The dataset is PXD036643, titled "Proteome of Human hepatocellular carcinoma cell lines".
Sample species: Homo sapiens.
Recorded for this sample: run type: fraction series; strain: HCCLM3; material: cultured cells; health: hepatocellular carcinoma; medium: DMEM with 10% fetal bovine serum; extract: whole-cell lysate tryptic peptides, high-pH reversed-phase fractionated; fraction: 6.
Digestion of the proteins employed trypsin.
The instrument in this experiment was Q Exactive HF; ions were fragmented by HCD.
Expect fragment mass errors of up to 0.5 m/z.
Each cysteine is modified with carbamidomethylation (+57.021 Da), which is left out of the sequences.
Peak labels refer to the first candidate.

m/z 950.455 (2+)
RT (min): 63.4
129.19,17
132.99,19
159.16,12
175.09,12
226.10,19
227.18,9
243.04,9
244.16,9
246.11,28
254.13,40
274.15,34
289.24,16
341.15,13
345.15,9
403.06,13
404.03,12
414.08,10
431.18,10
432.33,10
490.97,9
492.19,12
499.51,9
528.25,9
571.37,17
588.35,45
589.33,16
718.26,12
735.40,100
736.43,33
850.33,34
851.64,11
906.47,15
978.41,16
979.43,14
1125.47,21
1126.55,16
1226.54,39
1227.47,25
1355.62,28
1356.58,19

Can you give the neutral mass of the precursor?
Neutral mass: 1898.895 Da; formula: (m/z − 1.00728) × 2.

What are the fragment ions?
- 175.09: y1+ +R
- 588.35: y5+
- 735.40: y6+ +F
- 850.33: y7+ +D
- 978.41: y8+ +K
- 1125.47: y9+ +F
- 1226.54: y10+ +T
- 1355.62: y11+ +E
- 159.16: b2+ +GT
- 345.15: y3-H2O+
- 718.26: y6-NH3+
- 254.13: b3-H2O+
- 414.08: b4-H2O+
- 528.25: b5-NH3+
- 244.16: a3+
- 589.33: y5+ M+1
- 736.43: y6+ M+1
- 1126.55: y9+ M+1
- 1227.47: y10+ M+1
- 1356.58: y11+ M+1

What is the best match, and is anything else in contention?
GTICLETFKDFPQMGR, probability 0.99